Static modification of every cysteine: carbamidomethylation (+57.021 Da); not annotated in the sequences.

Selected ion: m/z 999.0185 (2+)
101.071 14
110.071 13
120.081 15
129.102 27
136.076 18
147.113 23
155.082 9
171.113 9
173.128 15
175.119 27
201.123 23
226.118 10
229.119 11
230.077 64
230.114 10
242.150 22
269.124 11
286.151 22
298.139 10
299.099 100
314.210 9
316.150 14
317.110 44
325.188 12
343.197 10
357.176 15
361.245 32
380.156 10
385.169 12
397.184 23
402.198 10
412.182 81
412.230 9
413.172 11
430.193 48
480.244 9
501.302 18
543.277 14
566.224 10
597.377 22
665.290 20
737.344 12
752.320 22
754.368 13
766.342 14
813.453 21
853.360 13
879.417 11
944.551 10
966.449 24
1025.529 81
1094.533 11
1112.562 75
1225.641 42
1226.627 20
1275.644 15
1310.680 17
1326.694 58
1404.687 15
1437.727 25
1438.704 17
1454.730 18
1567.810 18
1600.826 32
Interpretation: NDSLLQTLSPDSEHVTLK
How sure: 0.99
Molecular formula: C85H141N23O32; Error: +5.6 ppm; Source protein: A-kinase anchor protein 9 (AKAP9, Q99996); Location: 3682-3699; Species: Homo sapiens
Explained peaks: {"101.071": "immonium Q", "110.071": "immonium H", "129.102": "y1-H2O", "147.113": "y1", "173.128": "int. SL-CO", "201.123": "int. SL", "230.077": "b2", "230.114": "int. QT", "242.150": "int. LQ", "298.139": "int. DSL-H2O", "299.099": "b3-H2O", "314.210": "int. SLL", "316.150": "int. DSL", "317.110": "b3", "325.188": "int. LQT-H2O", "343.197": "int. LQT", "361.245": "y3", "402.198": "a4", "412.182": "b4-H2O", "413.172": "b4-NH3", "430.193": "b4", "543.277": "b5", "566.224": "int. PDSEH", "597.377": "y5", "665.290": "int. PDSEHV", "754.368": "b7-H2O", "813.453": "y7", "1025.529": "y9", "1112.562": "y10", "1225.641": "y11", "1326.694": "y12", "1437.727": "y13-NH3"}

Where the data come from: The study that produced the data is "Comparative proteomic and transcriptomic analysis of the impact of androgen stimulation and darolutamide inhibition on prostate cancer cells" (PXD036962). Taxon: Homo sapiens. The peptides come from proteins digested with trypsin. The fragmentation method was HCD, and the measurements were made on Q Exactive Plus.